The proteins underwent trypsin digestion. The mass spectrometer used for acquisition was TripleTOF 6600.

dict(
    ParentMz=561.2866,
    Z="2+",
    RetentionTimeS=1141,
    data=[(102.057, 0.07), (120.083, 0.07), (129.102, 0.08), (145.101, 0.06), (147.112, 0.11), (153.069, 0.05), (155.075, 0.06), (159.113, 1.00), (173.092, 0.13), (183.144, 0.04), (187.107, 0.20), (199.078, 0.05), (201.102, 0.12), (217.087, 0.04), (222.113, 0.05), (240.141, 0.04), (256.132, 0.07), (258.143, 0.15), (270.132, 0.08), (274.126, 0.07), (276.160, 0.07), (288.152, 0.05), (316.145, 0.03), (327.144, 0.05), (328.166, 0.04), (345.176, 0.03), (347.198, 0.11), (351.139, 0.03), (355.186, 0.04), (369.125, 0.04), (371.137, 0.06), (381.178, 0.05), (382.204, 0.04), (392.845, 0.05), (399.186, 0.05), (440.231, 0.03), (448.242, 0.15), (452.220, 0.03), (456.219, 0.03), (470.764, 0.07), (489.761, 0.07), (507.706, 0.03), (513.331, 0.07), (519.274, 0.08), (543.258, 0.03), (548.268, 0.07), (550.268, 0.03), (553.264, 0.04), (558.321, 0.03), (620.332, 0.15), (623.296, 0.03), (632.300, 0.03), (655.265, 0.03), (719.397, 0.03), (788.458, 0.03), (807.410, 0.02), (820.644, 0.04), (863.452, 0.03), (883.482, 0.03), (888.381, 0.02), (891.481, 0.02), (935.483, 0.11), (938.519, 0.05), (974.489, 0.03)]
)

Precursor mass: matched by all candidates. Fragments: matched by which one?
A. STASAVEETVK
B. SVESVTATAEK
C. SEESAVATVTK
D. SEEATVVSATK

B, peptide SVESVTATAEK.

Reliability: very strong, 99%
Fragment annotation: 129.102: y1-H2O; 147.112: y1; 159.113: a2; 173.092: TA internal; 187.107: b2; 258.143: y2-H2O; 276.160: y2; 288.152: a3; 316.145: b3; 345.176: TATA internal; 347.198: y3; 448.242: y4; 519.274: y5; 620.332: y6; 719.397: y7; 935.483: y9